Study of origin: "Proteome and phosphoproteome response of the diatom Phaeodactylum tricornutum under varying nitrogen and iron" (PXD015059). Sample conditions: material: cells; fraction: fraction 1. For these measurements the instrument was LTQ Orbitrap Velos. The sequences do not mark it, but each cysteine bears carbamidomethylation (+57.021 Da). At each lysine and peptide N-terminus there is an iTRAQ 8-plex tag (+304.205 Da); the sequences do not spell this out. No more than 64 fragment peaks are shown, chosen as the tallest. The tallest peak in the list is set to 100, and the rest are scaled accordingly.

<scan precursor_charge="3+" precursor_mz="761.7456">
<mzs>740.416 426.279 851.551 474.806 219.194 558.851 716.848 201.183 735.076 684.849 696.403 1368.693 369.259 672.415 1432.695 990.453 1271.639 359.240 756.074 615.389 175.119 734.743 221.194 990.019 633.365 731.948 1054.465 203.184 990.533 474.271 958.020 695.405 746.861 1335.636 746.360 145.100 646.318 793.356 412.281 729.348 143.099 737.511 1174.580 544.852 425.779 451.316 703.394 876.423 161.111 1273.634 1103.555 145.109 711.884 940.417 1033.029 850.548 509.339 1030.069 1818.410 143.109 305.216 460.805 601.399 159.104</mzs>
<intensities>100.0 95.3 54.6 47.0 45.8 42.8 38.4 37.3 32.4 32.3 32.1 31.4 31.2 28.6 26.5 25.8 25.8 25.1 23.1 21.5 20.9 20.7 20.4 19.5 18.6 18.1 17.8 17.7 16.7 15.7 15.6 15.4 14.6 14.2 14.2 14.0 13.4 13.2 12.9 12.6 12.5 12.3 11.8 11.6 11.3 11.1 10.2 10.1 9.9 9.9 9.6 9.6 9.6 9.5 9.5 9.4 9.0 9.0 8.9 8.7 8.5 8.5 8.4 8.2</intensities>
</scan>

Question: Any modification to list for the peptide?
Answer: Yes, the peptide has oxidation on M9.

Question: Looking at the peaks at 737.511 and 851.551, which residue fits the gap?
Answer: The observed gap, 114.040, agrees with the residue mass of asparagine (N), 114.043.

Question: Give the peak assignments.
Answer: 175.119 [y_1 +R], 359.240 [y_3 +LA], 474.271 [y_4 +D], 646.318 [y_6 +GD], 793.356 [y_7 +M[+15.9949]], 940.417 [y_8 +F], 1054.465 [y_9 +N], 1335.636 [y_12 +PAI], 1432.695 [y_13 +P], 716.848 [y_13²⁺], 737.511 [b_1 +K], 369.259 [b_1²⁺], 851.551 [b_2 +N], 426.279 [b_2²⁺], 474.806 [b_3²⁺ +P], 558.851 [b_5²⁺ +PA], 615.389 [b_6²⁺ +I], 672.415 [b_7²⁺ +N], 729.348 [y_7-CH4SO], 876.423 [y_8-CH4SO], 990.453 [y_9-CH4SO], 1103.555 [y_10-CH4SO], 1174.580 [y_11-CH4SO], 1271.639 [y_12-CH4SO], 1368.693 [y_13-CH4SO], 684.849 [y_13-CH4SO²⁺], 740.416 [prec-CH4SO³⁺], 756.074 [prec-NH3³⁺], 305.216 [intact tag]

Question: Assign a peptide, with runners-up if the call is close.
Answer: KNPPAINFM[+15.9949]GDDLAR
Confidence in the match: secure

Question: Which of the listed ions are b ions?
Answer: b1, b2, b3, b5, b6 and b7.

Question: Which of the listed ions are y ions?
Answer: y1, y3, y4, y6, y7, y8, y9, y12 and y13.

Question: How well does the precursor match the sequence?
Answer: The m/z calculates to 761.7507, so the error is -6.7 ppm.